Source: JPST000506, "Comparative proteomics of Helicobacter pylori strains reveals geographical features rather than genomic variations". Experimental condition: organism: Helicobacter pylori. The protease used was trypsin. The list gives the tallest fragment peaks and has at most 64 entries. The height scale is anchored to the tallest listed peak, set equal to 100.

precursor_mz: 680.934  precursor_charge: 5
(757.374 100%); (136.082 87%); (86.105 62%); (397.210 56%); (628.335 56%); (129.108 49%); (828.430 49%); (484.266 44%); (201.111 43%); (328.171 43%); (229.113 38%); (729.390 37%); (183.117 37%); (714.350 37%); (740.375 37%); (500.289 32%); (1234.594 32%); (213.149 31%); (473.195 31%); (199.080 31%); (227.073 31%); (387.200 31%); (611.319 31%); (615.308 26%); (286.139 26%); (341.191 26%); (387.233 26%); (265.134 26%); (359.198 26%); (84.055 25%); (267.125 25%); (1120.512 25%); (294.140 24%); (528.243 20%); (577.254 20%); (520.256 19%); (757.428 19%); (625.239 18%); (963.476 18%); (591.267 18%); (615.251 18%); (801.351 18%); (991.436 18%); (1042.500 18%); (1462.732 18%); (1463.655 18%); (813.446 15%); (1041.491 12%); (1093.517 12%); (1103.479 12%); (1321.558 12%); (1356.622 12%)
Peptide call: RTEIQEAYENIDIEDLIANEPMVVSMSYK 90%
Modified residues: none | Chemical formula: C147H234N36O52S2 | Backbone bonds with an ion: 13 of 28 | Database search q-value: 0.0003 | From protein: DNA gyrase subunit A (gyrA, A0A6S6P8U6) | Protein's organism: Helicobacter pylori | Neutral mass: 3399.634 Da
Peaks accounted for: 757.374 (b6); 397.210 (y3); 628.335 (b5); 129.108 (a1); 828.430 (b7); 328.171 (internal PMV); 729.390 (a6); 714.350 (y6); 740.375 (b6-NH3); 500.289 (b4); 1234.594 (b10); 473.195 (internal DIED); 387.200 (b3); 611.319 (b5-NH3); 359.198 (a3); 1120.512 (b9); 528.243 (y4); 577.254 (y10-NH3(2+)); 1462.732 (b12); 813.446 (y7); 1041.491 (y9); 1103.479 (b9-NH3)